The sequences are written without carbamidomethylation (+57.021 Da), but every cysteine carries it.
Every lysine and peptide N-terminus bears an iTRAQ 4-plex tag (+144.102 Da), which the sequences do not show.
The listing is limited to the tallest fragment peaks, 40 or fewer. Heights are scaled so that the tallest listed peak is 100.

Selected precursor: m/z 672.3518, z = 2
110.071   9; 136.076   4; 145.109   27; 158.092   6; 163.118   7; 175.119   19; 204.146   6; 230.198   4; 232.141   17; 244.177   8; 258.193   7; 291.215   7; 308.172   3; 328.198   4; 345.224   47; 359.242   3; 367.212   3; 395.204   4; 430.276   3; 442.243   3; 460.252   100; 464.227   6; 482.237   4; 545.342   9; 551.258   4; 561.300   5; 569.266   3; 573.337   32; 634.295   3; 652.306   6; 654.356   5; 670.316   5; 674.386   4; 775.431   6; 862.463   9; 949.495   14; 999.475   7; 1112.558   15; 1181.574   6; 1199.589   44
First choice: SYSSTLTDLGR (99%)
PTMs: only the fixed ones; Bonds covered: 10 of 10; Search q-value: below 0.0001; Precursor neutral mass: 1342.689 Da
What each peak is: y1 (175.12), y3 (345.22), y4 (460.25), y5 (561.30), y6 (674.39), y7 (775.43), y8 (862.46), y9 (949.50), b1 (232.14), b2 (395.20), b3 (482.24), b4 (569.27), b5 (670.32), b8 (999.48), b9 (1112.56), y1-NH3 (158.09), y3-NH3 (328.20), y4-H2O (442.24), b3-H2O (464.23), b4-H2O (551.26), b5-H2O (652.31), a1 (204.15), a2 (367.21), imm Y (136.08), cleaved tag (145.11)

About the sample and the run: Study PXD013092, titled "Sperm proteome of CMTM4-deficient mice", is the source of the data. Derived from Mus musculus. Experimental condition: material: sperm; itraq mix: Cmtm4 knockout and wild type. Proteolysis was carried out with trypsin. Note that the instrument was Q Exactive.